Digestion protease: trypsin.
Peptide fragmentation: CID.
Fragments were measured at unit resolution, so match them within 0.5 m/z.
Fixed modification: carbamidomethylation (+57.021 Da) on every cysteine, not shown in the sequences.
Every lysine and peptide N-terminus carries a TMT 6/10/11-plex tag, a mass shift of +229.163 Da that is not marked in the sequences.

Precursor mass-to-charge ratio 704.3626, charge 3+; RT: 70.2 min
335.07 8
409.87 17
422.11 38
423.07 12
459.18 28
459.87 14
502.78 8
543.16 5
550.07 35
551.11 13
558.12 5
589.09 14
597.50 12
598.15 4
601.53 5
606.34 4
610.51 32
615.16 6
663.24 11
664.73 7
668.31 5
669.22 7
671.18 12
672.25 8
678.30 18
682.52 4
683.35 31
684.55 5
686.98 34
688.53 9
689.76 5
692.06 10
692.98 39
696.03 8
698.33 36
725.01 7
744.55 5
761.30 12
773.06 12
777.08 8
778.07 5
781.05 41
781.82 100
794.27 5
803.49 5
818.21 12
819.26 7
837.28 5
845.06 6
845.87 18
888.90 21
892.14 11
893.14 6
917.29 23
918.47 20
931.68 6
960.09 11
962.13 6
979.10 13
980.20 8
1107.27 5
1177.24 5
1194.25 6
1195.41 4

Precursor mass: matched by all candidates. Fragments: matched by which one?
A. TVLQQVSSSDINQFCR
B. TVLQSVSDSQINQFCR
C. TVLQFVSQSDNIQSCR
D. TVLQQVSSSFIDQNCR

C; TVLQFVSQSDNIQSCR.

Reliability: 0.99
Fragment matches: b12++ (781.82), y3 (422.11), prec-H2O+++ (698.33), y4 (550.07), b9++ (610.51), b6++ (459.18), b6 (917.29), b14++ (888.90), b13++ (845.87), y8 (979.10), y4 isotope (551.11), b5 (818.21), b4 (671.18), y10++ (597.50), y3 isotope (423.07), y7 (892.14), y5 (663.24), y8 isotope (980.20), y2 (335.07), y6 (777.08), b5 isotope (819.26), y8-NH3 (962.13), y7 isotope (893.14), y10 (1194.25), y10-NH3 (1177.24), y9 (1107.27), b3 (543.16), y6 isotope (778.07), y10 isotope (1195.41)